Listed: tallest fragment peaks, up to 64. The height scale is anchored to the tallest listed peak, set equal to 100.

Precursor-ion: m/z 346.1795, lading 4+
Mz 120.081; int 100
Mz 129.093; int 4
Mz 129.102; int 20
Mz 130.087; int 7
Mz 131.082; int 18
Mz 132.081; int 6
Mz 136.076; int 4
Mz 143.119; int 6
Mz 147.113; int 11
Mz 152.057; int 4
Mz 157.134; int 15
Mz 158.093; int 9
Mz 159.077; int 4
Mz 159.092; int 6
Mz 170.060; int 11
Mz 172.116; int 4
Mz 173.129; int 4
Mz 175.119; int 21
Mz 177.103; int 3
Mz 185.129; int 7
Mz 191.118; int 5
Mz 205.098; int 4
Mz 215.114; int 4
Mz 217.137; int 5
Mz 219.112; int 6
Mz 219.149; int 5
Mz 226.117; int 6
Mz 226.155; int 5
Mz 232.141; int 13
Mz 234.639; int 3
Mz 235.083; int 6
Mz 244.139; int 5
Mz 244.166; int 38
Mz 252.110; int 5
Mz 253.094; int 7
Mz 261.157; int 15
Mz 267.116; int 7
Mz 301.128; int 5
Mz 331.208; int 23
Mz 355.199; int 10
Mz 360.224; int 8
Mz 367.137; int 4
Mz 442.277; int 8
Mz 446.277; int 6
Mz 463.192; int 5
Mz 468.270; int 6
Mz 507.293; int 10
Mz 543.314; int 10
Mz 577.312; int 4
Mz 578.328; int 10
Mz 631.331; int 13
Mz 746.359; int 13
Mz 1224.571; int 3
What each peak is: y1 = 175.119, y2 = 232.141, y3 = 331.208, y4 = 468.270, y4(2+) = 234.639, y5 = 631.331, y6 = 746.359, y1-NH3 = 158.093, y2-NH3 = 215.114, a2 = 173.129, a3 = 244.166, int NHD = 367.137, immonium Y = 136.076
Proposed peptide: LSALNHDYHVGR
Match confidence: confident
Modified residues: none | Calculated monoisotopic mass: 1380.6898 Da | Share of listed intensity explained: 29% | Cleavages seen: 6 of 11 | Taxon: Proteus mirabilis | Precursor neutral mass: 1380.689 Da | Residues whose order the peaks leave open: L1-H6

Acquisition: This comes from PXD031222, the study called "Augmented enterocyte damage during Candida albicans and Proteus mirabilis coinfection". Species listed for the study: Candida albicans and Proteus mirabilis HI4320. Experimental condition: strain: HI4320; medium: KBM cell culture medium; treatment: none (unconditioned medium); time: 5 h. The digest was prepared with trypsin. Which instrument? Q Exactive HF.